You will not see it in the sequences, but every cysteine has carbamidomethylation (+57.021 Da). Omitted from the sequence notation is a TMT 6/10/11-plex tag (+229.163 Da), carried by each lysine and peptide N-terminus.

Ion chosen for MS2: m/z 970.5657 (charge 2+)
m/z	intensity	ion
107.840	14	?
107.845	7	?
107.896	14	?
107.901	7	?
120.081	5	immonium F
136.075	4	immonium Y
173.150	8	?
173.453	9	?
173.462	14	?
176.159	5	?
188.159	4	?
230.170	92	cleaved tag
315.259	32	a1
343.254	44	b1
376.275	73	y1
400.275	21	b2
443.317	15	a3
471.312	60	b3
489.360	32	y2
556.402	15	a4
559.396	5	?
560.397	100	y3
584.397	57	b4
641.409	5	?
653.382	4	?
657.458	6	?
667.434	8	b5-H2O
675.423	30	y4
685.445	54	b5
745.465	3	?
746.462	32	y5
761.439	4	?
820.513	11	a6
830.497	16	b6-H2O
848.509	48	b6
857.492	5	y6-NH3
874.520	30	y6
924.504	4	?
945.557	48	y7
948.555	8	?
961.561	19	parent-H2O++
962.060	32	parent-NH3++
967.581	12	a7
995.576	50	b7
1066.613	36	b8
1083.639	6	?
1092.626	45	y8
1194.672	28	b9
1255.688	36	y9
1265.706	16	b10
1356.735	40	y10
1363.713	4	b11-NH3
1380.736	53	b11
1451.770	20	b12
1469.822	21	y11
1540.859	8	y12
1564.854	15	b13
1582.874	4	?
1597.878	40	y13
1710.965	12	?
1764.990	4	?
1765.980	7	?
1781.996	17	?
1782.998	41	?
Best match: IGALTYFAQADALK
Confidence: confident
Protein's organism: Homo sapiens
Observed mass: 1939.117 Da
Order not fixed by the main ion series: none

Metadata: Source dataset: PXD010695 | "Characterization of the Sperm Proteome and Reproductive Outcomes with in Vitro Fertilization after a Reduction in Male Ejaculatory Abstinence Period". The sample was obtained from Homo sapiens. Sample conditions: material: sperm from semen; clinical group: normal. Proteins were digested with trypsin. Fragmentation: HCD; instrument: Orbitrap Fusion.